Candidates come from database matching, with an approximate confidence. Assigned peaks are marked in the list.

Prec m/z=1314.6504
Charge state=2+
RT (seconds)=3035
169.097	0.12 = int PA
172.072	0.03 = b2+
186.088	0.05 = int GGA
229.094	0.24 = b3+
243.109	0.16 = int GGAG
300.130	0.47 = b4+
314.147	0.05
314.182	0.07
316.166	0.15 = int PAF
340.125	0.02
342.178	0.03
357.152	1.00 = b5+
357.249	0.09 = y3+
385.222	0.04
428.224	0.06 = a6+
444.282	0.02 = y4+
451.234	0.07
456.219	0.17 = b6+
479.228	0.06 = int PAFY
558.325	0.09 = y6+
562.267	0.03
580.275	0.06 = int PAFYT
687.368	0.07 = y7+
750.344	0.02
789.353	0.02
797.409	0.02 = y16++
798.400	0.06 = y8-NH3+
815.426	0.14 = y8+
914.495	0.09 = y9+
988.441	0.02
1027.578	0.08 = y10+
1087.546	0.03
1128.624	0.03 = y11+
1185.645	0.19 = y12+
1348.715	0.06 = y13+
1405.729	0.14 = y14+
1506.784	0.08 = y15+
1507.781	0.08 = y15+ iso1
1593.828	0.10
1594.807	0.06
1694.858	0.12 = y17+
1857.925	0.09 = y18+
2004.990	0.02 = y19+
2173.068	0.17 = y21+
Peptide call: [+43.0058]-AGGAGVPAFYTSTGYGTLVQEGGSPIK
Confidence in the match: fairly high, 90%
Formula: C117H178N30O39
Calculated mass: 2627.2867 Da
Precursor mass error: -0.2 ppm
Explained intensity: 88%
Bonds covered: 21 of 26
From protein: Succinyl-CoA:3-ketoacid coenzyme A transferase 1, mitochondrial (Oxct1, Q9D0K2)
Protein positions: 147-173
Species: Mus musculus
Neutral mass: 2627.286 Da

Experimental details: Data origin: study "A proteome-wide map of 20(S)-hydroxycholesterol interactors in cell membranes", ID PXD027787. The sample under study is from Mus musculus. Experimental condition: strain: NIH3T3; material: cell lysate; extract: biotinylated 20(S)-hydroxycholesterol probe pulldown. Digestion enzyme: trypsin. Fragmentation technique: HCD.